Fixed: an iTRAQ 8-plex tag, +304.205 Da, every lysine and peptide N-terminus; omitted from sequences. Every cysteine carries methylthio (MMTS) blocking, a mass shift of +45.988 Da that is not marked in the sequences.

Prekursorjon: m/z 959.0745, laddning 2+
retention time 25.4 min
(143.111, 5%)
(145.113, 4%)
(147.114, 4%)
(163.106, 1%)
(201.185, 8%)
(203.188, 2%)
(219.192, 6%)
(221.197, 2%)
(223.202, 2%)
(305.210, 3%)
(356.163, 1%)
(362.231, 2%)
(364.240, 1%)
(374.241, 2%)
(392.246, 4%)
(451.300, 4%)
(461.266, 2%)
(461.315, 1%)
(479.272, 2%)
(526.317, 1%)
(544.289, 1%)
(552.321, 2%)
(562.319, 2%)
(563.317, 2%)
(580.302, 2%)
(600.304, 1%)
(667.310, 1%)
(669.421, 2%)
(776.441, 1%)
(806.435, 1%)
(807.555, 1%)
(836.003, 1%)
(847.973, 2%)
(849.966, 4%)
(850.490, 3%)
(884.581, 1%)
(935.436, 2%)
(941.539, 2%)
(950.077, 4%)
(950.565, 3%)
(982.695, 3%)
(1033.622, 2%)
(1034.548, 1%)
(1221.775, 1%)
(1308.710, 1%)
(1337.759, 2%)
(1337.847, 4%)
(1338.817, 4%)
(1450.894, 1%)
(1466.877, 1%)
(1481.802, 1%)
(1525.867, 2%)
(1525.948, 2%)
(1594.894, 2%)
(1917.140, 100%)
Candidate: SSTPEEVKK
Est. probability: 0.90
Next best: none in contention
Mods: only the fixed ones
Calculated monoisotopic mass: 1916.1347 Da
Precursor mass error: -0.1 ppm
Explained intensity: 13%
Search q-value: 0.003
Source protein: Cofilin-1 (CFL1, P23528)
Location: 23-31
Species: Homo sapiens
Observed mass: 1916.134 Da
Residues the ladder does not order: P4-E5
Ions assigned:
b1 392.246
b2-H2O 461.266
b2 479.272
a3 552.321
b3-H2O 562.319
y6++ 669.421
b5 806.435
p-H2O++ 950.077
p-NH3++ 950.565
y3 982.695
b7 1034.548
y6 1337.847

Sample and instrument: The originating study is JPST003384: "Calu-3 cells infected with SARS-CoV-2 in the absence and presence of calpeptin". Biological source: Homo sapiens. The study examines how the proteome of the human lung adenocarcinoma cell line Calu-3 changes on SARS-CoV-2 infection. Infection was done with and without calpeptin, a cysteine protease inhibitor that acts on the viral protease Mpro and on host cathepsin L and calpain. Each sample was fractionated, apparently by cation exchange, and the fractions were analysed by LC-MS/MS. Sample details: strain: Calu-3; material: cells. Protease: trypsin. Measured on TripleTOF 5600.